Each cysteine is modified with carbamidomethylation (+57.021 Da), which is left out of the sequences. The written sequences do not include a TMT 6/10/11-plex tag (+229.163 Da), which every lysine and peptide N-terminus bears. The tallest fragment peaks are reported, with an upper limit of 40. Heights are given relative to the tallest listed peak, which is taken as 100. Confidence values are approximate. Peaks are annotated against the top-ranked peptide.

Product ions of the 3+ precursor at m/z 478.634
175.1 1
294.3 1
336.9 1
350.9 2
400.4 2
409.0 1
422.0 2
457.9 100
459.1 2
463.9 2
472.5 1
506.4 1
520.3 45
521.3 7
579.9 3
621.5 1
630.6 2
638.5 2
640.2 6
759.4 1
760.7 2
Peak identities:
ion	m/z
b3^2+	400.4
b4^2+	457.9
y4	520.3
y4 M+1	521.3
b6^2+	579.9
Top hit: KIVDPFTR
Match probability: 0.99
Modified residues: only the fixed ones
Chemical formula: C61[13C]8H114N14[15N]2O16
Theoretical neutral mass: 1432.8808 Da
Intensity explained: 84%
Protein match: Small ribosomal subunit protein eS1 (PAPYR_7899, A0ABQ9YMN6)
Residues: 20-27
Species: Paratrimastix pyriformis
Measured neutral mass: 1432.880 Da

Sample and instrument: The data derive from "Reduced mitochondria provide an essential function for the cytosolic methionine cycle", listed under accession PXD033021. Organism of origin: Paratrimastix pyriformis. The sample: material: cells; tmt channels: differential centrifugation subcellular fractions (LOPIT). The proteins had been digested by trypsin. The peptide ions were fragmented by CID; the mass spectrometer was Orbitrap Fusion. Fragment m/z values are accurate only to about 0.5.